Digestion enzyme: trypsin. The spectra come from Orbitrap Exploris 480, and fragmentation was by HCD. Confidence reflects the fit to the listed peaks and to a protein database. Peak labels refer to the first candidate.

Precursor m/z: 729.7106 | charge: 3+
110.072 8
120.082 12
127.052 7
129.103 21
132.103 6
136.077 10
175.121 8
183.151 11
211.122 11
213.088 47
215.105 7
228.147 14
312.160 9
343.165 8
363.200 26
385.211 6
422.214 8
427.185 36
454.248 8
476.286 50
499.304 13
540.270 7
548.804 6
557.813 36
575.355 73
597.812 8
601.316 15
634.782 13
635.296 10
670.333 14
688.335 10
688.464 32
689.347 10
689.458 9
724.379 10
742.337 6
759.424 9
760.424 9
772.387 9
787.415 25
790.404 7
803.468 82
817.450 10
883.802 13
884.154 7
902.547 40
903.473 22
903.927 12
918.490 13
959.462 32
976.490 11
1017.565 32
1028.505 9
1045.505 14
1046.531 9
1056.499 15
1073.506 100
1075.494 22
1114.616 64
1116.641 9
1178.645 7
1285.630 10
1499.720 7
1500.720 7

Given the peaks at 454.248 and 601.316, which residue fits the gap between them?
The two peaks differ by 147.068; this matches phenylalanine (F), residue mass 147.068.

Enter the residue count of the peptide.
20 amino acid residues.

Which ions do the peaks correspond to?
175.121 -> y1 | 363.200 -> y3 | 476.286 -> y4 | 575.355 -> y5 | 803.468 -> y7 | 902.547 -> y8 | 1017.565 -> y9 | 1114.616 -> y10 | 557.813 -> y10^2 | 228.147 -> b2 | 454.248 -> b4 | 601.316 -> b5 | 787.415 -> b7 | 959.462 -> b9 | 1073.506 -> b10 | 548.804 -> y10-18^2 | 211.122 -> b2-17 | 670.333 -> b6-18 | 385.211 -> b7-18^2 | 634.782 -> b12-17^2 | 759.424 -> a7 | 213.088 -> int(PD) | 215.105 -> int(VD) | 312.160 -> int(PDV) | 427.185 -> int(PDVD) | 540.270 -> int(PDVDI) | 120.082 -> Imm-F

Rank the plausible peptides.
1. ARPEFSVDGNPDVDIVISTR, 0.99